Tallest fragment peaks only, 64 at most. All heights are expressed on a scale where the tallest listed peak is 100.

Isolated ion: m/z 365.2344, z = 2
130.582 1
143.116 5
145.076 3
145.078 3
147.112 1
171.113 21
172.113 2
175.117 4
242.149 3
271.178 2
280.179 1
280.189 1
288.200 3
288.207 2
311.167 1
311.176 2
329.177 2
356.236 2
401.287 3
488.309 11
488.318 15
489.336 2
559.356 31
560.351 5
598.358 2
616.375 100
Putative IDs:
* LGASLLR - 30%
* LGASILR - 30%
* IGASLIR - 30%
Mass alone cannot separate the I and L versions.
Peak labels, assuming the first: y6 (616.375); y5 (559.356); b2 (171.113); y4 (488.318); y5 13C (560.351); a2 (143.116); y1 (175.117); b3 (242.149); y3 (401.287); y2 (288.200); y2-NH3 (271.178); b4 (329.177); y6-H2O (598.358); b2 13C (172.113); y5++ (280.179); b4-H2O (311.167)

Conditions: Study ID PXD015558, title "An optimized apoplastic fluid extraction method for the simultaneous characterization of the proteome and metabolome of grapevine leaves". The sample was taken from Vitis vinifera. Recorded for this sample: material: leaf apoplastic fluid; extract: apoplastic proteins, methanol/ammonium acetate precipitated, in-gel trypsin digest. Protein digestion was performed with trypsin. Tandem mass spectra were obtained on TripleTOF 6600.